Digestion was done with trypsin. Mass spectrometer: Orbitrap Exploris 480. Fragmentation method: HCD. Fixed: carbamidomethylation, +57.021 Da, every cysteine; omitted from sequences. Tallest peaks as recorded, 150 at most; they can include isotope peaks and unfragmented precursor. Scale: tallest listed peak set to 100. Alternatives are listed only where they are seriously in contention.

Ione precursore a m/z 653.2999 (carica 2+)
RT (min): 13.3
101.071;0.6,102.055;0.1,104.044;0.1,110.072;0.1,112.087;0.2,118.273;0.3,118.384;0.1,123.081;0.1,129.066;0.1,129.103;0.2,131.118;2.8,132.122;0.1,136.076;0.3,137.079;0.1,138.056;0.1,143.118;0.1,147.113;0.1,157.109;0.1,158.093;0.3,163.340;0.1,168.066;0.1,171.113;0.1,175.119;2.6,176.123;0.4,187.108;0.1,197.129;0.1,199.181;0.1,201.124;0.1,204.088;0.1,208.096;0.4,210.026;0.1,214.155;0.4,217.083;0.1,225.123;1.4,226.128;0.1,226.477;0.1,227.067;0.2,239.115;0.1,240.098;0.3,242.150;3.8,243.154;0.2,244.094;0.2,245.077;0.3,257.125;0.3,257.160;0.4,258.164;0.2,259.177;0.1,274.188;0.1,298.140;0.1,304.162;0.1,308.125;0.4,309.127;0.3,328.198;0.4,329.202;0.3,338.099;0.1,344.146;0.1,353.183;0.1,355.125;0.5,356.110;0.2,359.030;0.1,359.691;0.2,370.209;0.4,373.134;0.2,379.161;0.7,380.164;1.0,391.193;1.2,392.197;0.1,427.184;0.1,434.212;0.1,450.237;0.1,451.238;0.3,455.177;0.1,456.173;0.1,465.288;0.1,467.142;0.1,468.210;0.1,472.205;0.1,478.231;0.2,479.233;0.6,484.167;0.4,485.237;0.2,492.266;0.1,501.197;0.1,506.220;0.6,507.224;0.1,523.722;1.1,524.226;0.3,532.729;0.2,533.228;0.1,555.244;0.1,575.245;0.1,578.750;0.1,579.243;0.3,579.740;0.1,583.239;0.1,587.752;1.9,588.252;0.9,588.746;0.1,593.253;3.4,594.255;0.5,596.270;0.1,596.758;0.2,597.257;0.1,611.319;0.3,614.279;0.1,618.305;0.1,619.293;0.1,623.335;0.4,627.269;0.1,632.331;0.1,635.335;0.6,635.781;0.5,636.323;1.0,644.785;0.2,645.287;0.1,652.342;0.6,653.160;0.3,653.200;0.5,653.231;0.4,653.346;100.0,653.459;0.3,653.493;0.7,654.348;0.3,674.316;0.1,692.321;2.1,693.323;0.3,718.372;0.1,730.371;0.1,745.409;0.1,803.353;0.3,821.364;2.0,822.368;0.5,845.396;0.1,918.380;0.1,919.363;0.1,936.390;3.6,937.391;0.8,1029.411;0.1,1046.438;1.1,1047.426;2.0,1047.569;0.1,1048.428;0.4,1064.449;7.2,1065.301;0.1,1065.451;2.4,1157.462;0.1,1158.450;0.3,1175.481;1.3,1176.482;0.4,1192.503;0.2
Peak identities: 101.07 = immonium Q; 102.06 = immonium E; 112.09 = immonium R-NH3; 157.11 = y1-H2O+; 158.09 = y1-NH3+; 175.12 = y1+; 176.12 = y1+ 13C; 187.11 = int. VS; 214.16 = a2+; 217.08 = int. SE; 225.12 = b2-NH3+; 226.13 = b2-NH3+ 13C; 227.07 = int. DE-H2O; 242.15 = b2+; 243.15 = b2+ 13C; 244.09 = int. QD; 245.08 = int. DE; 257.13 = int. QQ; 304.16 = y2+; 344.15 = int. DEV; 353.18 = b3-NH3+; 355.13 = int. QDE-H2O; 370.21 = b3+; 373.13 = int. QDE; 391.19 = y3+; 392.20 = y3+ 13C; 468.21 = b4-NH3+; 472.21 = int. QDEV; 485.24 = b4+; 501.20 = int. QQDE; 506.22 = y4+; 507.22 = y4+ 13C; 523.72 = y9-H2O++; 524.23 = y9-H2O++ 13C; 532.73 = y9++; 533.23 = y9++ 13C; 575.25 = y5-H2O+; 587.75 = y10-H2O++; 588.25 = y10-H2O++ 13C; 593.25 = y5+; 594.26 = y5+ 13C; 596.27 = b5-H2O+; 596.76 = y10++; 597.26 = y10++ 13C; 614.28 = b5+; 644.79 = prec-NH3++; 645.29 = prec-NH3++ 13C; 674.32 = y6-H2O+; 692.32 = y6+; 693.32 = y6+ 13C; 803.35 = y7-H2O+; 821.36 = y7+; 822.37 = y7+ 13C; 918.38 = y8-H2O+; 919.36 = y8-NH3+; 936.39 = y8+; 937.39 = y8+ 13C; 1046.44 = y9-H2O+; 1047.43 = y9-NH3+; 1048.43 = y9-NH3+ 13C; 1064.45 = y9+; 1065.45 = y9+ 13C; 1175.48 = y10-NH3+; 1176.48 = y10-NH3+ 13C; 1192.50 = y10+
Possible sequences:
  LQQDEVSDSER (prob. 99%)
Modified residues: none
Monoisotopic mass: 1304.5844 Da
Matched intensity: 29%
Bonds covered: 10 of 10
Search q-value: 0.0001
Observed mass: 1304.585 Da